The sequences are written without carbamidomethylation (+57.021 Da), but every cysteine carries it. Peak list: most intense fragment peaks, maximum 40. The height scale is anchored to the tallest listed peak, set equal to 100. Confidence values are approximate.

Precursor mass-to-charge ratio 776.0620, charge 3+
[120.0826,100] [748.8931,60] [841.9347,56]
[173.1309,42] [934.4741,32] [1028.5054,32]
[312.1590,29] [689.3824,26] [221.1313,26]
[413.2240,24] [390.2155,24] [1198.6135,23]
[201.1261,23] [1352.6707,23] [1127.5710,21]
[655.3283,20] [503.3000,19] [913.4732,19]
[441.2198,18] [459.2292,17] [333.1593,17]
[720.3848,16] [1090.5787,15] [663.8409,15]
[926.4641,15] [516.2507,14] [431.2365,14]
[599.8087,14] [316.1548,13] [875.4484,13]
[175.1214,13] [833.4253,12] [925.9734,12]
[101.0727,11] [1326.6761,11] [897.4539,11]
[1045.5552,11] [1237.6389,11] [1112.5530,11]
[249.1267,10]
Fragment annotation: 120.0826 (F immonium), 748.8931 (y13++), 841.9347 (y14++), 173.1309 (int. VT-CO), 934.4741 (y16++), 1028.5054 (y8), 312.1590 (b3), 689.3824 (y5), 221.1313 (int. TF-CO), 390.2155 (y3), 1198.6135 (y10), 201.1261 (int. VT), 1127.5710 (y9), 655.3283 (y11-NH3++), 503.3000 (y4), 913.4732 (y7), 441.2198 (b4-H2O), 459.2292 (b4), 333.1593 (int. FGQ), 720.3848 (y12++), 663.8409 (y11++), 516.2507 (b5), 431.2365 (a4), 599.8087 (y10++), 175.1214 (y1), 833.4253 (y14-NH3++), 101.0727 (Q immonium), 1326.6761 (y11), 897.4539 (y15-NH3++), 249.1267 (int. TF)
Proposed peptide: [Glu->pyro-Glu]-EVTFGQWGLQAVDSHWITNR
Conf.: 70%
Measured neutral mass: 2325.164 Da

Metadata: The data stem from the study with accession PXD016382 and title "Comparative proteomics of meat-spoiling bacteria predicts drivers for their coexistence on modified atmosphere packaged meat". The protein sample was treated with trypsin for digestion. Peptides were fragmented with HCD and the spectra were recorded on Q Exactive HF-X.